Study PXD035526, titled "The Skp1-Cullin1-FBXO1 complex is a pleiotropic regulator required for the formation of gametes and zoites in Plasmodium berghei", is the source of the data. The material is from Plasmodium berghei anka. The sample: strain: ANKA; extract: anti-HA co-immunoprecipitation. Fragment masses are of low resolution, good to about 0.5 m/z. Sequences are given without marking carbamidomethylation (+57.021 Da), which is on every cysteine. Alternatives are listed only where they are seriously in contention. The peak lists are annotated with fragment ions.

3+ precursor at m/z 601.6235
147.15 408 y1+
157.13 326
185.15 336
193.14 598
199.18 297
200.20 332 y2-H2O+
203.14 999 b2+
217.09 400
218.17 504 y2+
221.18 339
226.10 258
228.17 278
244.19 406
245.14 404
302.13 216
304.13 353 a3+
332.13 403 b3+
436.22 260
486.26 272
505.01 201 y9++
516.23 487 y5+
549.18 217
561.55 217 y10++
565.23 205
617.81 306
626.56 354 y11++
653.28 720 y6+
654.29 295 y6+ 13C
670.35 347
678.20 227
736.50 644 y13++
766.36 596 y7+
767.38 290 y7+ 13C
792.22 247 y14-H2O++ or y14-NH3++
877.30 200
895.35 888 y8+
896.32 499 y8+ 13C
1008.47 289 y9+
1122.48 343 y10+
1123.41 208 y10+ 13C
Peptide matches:
1. SN[Deamidated]EGYENIELHNALAK (prob. 99%)
Monoisotopic mass: 1801.8483 Da; Precursor error: +0.2 ppm; Share of listed intensity explained: 61%; Bonds covered: 11 of 15; Precursor neutral mass: 1801.849 Da; Residues whose order the peaks leave open: S1-N2, G4-Y5, N12-L14